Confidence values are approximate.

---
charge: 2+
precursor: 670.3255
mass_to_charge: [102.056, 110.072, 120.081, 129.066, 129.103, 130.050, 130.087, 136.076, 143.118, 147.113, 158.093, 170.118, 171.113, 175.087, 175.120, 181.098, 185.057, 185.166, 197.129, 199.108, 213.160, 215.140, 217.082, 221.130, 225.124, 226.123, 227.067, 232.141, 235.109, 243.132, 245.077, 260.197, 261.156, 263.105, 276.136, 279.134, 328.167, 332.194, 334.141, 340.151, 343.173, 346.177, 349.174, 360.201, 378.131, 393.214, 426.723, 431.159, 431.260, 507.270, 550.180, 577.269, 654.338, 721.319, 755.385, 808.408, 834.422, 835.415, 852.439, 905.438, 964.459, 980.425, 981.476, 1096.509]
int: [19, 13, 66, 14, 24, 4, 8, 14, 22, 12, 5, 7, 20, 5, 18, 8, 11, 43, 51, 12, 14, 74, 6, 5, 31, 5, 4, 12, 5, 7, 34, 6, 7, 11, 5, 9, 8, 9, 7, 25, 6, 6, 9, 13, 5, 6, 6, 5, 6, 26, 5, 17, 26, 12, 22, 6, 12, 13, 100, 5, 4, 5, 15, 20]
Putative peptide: IVFGDDDFVANK
Confidence: strong
Could also be: none in contention
Elemental formula: C61H90N14O20
Calculated monoisotopic mass: 1338.6456 Da
Species: Neurospora crassa
Neutral mass: 1338.636 Da
Order taken from the database: I1-V2, G4-F8
Identified fragments: 120.08 [imm(F)]; 129.10 [y1-H2O]; 130.09 [y1-NH3]; 147.11 [y1]; 185.17 [a2]; 213.16 [b2]; 261.16 [y2]; 332.19 [y3]; 431.26 [y4]; 980.43 [y9]
Likely interfering peptide: EIDEPTFFQGR [z=2] - 175.12 [y1]; 232.14 [y2]; 243.13 [b2]; 360.20 [y3]; 507.27 [y4]; 654.34 [y5]; 755.39 [y6]; 852.44 [y7]; 981.48 [y8]; 1096.51 [y9]

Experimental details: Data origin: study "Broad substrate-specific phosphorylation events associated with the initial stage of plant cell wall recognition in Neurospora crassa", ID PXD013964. Species of origin: Neurospora crassa. Recorded for this sample: strain: FGSC 2489; genotype: wild type; medium: Vogel's salts, pre-grown on 2% sucrose; treatment: D-xylose; dose: 2 mM; time: 2 minute. Enzyme used for proteolysis: trypsin. Data were collected on Q Exactive.